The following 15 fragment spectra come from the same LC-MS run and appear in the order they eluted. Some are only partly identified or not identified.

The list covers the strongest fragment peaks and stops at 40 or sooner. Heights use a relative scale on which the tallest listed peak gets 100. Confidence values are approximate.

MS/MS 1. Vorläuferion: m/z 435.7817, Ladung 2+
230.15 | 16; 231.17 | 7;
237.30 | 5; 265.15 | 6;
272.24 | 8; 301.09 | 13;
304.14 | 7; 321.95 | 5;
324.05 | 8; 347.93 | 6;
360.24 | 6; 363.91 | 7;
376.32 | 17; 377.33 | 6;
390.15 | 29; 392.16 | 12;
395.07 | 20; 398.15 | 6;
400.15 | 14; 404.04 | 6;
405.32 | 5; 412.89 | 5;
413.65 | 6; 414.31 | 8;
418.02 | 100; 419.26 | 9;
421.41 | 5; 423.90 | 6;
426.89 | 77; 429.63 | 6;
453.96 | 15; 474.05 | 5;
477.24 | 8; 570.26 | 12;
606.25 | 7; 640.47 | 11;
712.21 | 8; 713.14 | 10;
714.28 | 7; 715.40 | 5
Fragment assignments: none made
Proposed sequence: no confident match

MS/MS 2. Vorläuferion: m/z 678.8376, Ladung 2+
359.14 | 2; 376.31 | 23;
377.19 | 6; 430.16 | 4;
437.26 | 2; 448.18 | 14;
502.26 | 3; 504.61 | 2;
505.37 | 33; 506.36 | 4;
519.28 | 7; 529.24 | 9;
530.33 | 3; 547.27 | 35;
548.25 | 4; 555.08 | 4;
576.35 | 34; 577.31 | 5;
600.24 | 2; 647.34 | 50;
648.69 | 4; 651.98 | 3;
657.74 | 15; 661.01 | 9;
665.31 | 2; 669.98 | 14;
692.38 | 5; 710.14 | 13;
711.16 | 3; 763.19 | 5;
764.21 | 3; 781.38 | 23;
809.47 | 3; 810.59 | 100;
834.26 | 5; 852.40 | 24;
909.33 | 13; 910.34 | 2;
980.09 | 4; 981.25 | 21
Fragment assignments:
* 376.31 = y1
* 377.19 = y1 iso1
* 505.37 = y2
* 506.36 = y2 iso1
* 576.35 = b5
* 577.31 = b5 iso1
* 669.98 = prec-H2O++
* 781.38 = y4
* 852.40 = b7 or y5
* 981.25 = b8
Proposed sequence: (ac)-M(ox)PAFAEFEK(tmt)
Confidence: 0.30
Next best: none

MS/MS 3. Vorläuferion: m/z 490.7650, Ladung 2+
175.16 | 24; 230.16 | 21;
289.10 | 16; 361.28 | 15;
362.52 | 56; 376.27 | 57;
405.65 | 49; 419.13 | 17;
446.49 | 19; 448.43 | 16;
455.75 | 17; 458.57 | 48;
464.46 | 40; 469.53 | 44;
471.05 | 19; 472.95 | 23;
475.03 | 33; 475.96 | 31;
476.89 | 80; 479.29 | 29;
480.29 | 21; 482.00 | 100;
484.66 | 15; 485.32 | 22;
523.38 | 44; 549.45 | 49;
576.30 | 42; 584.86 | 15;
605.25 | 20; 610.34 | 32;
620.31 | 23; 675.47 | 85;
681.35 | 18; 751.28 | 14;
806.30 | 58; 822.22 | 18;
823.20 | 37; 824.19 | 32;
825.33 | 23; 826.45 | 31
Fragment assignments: none made
Proposed sequence: unassigned

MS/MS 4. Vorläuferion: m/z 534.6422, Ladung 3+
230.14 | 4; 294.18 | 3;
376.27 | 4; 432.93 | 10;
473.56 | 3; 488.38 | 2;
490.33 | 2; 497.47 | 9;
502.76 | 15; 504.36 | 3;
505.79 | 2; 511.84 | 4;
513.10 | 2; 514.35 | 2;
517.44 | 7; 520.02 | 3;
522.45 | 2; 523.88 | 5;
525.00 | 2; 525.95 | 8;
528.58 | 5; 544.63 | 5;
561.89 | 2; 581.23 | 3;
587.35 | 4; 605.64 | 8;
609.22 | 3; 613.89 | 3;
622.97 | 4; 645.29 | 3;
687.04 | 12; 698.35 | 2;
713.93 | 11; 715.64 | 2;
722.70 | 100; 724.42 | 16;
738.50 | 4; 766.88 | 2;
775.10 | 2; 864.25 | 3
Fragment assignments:
* 376.27 = y1
* 432.93 = y3++
* 497.47 = y4++
* 581.23 = a3
* 609.22 = b3
* 613.89 = b6++
* 738.50 = b4
Proposed sequence: (tmt)-YSEEMK(tmt)K(tmt)
Confidence: 0.60
Next best: none

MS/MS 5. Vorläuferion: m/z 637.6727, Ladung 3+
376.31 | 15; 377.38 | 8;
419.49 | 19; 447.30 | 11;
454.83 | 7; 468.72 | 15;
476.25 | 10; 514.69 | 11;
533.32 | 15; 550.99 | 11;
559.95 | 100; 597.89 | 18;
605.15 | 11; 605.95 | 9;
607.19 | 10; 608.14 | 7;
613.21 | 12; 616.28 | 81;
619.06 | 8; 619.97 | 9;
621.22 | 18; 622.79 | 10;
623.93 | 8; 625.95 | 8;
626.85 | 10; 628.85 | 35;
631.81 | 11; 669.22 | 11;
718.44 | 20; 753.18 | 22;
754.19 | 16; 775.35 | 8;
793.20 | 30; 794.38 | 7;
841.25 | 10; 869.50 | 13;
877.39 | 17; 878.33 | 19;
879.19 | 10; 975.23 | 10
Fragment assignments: none made
Proposed sequence: not identified

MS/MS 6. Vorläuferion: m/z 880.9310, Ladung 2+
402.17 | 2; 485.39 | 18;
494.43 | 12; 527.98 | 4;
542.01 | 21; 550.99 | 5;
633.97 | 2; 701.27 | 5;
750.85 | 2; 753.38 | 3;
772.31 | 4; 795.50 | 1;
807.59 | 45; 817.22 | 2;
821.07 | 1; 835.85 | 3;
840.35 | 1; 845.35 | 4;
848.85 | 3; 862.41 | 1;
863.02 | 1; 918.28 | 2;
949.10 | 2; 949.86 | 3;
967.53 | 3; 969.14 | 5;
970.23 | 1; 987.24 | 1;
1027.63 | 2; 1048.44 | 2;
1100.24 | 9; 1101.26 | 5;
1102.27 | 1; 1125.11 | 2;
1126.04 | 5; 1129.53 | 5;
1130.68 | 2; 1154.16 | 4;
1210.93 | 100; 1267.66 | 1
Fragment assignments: none made
Proposed sequence: not identified

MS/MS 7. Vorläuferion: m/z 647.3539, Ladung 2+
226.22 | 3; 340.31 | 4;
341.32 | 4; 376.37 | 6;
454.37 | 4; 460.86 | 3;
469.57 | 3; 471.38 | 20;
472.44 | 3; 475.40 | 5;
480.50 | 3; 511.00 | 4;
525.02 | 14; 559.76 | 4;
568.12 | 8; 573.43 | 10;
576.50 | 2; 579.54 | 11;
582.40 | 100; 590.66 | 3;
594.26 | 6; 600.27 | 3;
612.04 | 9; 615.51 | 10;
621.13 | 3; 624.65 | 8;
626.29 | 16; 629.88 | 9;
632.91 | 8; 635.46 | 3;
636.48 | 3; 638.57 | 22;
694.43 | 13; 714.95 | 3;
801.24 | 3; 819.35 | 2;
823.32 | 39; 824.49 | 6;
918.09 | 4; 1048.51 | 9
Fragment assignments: none made
Proposed sequence: unknown

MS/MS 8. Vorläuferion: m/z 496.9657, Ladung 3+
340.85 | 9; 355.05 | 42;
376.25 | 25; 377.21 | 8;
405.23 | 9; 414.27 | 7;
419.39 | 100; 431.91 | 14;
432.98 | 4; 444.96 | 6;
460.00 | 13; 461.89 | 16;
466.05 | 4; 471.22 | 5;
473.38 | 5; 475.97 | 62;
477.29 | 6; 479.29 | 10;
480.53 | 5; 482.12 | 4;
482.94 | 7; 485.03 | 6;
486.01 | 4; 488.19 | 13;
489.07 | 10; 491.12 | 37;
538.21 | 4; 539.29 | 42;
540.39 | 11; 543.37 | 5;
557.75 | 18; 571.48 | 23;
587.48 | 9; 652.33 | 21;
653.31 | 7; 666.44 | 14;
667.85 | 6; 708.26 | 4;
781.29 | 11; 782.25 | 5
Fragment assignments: none made
Proposed sequence: no reliable match

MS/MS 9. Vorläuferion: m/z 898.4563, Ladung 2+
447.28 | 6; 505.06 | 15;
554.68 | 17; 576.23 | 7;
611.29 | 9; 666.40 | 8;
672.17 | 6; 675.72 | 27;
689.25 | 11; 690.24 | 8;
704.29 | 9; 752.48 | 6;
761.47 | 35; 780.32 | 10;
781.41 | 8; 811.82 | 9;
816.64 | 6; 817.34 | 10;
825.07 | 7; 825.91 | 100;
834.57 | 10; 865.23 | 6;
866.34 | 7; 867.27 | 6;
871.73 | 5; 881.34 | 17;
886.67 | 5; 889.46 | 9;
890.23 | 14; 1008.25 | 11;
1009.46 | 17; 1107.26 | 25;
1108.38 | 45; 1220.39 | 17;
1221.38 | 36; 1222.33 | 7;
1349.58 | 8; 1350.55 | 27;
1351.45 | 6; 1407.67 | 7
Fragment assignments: none made
Proposed sequence: none found

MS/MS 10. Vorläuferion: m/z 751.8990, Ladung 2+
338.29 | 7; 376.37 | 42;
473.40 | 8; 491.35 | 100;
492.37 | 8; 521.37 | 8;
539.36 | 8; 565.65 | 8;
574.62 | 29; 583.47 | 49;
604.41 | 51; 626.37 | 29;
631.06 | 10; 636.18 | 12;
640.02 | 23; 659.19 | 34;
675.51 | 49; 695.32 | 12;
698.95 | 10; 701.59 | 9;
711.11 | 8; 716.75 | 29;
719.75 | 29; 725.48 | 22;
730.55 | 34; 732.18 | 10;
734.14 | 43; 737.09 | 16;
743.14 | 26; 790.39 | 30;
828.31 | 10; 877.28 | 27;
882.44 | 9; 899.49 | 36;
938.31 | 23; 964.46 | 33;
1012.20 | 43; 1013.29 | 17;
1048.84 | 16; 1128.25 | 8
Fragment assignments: none made
Proposed sequence: not identified

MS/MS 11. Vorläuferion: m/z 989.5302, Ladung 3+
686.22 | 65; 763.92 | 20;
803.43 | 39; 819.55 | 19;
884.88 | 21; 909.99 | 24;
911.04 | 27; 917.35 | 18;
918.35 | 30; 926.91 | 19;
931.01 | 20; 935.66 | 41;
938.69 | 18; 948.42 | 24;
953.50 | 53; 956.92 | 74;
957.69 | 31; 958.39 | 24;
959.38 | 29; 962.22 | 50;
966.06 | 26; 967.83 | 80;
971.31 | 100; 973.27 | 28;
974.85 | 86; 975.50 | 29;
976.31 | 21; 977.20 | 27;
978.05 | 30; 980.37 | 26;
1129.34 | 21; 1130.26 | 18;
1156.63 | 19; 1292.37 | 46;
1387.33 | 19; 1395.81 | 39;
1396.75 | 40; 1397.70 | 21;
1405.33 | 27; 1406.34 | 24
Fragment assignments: none made
Proposed sequence: none found

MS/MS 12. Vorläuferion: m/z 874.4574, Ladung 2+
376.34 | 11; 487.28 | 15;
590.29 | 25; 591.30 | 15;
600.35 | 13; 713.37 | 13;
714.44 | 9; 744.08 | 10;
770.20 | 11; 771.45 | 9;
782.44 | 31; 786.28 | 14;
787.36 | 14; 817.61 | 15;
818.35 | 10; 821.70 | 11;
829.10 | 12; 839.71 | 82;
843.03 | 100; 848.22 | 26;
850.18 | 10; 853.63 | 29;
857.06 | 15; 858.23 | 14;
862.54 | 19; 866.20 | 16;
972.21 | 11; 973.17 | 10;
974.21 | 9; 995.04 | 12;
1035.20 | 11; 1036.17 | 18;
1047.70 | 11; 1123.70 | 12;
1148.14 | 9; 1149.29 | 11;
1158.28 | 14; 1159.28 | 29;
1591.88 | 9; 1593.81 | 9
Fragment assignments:
* 487.28 = b2
* 590.29 = y5
* 600.35 = b3
* 713.37 = b4
Proposed sequence: (tmt)-EQLLGIC(cam)DAALC(cam)R
Confidence: 0.70
Next best: none

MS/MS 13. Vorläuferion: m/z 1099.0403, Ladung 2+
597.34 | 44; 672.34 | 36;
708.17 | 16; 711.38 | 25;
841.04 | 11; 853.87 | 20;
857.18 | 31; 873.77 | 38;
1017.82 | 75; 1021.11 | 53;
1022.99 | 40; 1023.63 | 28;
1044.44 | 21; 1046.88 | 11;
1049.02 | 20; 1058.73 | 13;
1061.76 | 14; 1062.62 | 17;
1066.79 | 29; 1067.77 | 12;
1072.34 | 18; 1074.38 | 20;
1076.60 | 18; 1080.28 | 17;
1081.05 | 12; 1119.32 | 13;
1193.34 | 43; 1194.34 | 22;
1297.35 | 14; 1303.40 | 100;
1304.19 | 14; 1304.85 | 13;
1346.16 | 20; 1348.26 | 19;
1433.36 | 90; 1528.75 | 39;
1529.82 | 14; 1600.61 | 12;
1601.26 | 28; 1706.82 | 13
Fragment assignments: none made
Proposed sequence: unknown

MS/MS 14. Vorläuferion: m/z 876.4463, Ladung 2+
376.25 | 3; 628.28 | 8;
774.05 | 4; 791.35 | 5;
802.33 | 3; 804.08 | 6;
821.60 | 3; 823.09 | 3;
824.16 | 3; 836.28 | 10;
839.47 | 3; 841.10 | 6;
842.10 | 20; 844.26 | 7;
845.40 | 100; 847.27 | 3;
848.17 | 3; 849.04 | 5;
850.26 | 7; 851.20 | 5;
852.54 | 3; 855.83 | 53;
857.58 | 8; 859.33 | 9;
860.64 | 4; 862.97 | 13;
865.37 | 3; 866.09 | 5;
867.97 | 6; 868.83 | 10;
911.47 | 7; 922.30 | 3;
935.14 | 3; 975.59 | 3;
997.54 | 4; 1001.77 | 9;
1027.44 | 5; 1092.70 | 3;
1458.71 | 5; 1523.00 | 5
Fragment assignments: none made
Proposed sequence: not identified

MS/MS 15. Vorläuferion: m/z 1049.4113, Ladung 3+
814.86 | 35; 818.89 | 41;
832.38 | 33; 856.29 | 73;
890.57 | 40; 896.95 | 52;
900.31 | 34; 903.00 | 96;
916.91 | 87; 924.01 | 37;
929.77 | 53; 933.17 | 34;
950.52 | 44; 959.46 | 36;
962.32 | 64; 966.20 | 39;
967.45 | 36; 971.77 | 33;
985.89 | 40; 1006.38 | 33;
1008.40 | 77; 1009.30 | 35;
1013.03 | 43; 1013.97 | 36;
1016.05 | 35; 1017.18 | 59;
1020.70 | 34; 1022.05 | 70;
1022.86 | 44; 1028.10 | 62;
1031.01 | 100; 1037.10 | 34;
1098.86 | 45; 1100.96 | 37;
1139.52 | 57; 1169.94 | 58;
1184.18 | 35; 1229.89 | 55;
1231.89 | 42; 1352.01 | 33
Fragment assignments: none made
Proposed sequence: unassigned

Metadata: Material from Homo sapiens was analysed. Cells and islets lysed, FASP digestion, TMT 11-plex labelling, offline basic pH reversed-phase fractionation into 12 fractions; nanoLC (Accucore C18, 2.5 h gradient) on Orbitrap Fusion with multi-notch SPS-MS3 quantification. Conditions of this sample: run type: fraction series; material: hiPSC-derived pancreatic endocrine cells and adult pancreatic islets (mixed in TMT pool); extract: basic pH reversed-phase peptide fraction. Enzyme: trypsin. Peptides were fragmented with CID and the spectra were recorded on Orbitrap Fusion. Fragments were measured at unit resolution, so match them within 0.5 m/z.